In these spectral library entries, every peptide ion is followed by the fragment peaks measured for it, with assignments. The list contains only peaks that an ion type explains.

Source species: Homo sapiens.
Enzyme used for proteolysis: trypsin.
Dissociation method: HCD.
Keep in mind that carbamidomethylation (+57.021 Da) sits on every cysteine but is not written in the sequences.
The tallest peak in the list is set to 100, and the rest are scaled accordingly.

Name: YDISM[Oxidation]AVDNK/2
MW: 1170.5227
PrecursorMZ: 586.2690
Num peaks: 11
129.102 66 y1-18
130.086 16 y1-17
136.076 100 imm. Y
147.113 33 y1
251.102 23 a2
261.155 12 y2
279.097 29 b2
376.184 12 y3
546.284 9 y5
780.352 27 y7
893.440 11 y8
Est. probability: 99%

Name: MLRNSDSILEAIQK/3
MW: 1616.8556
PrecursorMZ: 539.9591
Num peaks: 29
101.071 10 imm. Q
102.056 10 imm. E
104.053 21 imm. M
129.102 40 y1-18
130.086 18 y1-17
147.113 27 y1
173.128 18 SI-28 internal
201.123 9 SI internal
215.139 16 LE-28 internal
217.136 15 a2
242.149 11 IQ internal
243.133 19 LE internal
257.160 23 y2-18
258.144 34 b4^2
275.171 36 y2
314.170 22 LEA internal
351.212 8 y6^2
359.171 12 b6^2
388.255 16 y3
402.688 12 b7^2
459.292 41 y4
570.326 10 y5-18
588.335 71 y5
701.419 94 y6
717.334 48 b6
786.354 40 b7-18
804.365 100 b7
889.455 26 a8
917.449 47 b8
Est. probability: 99%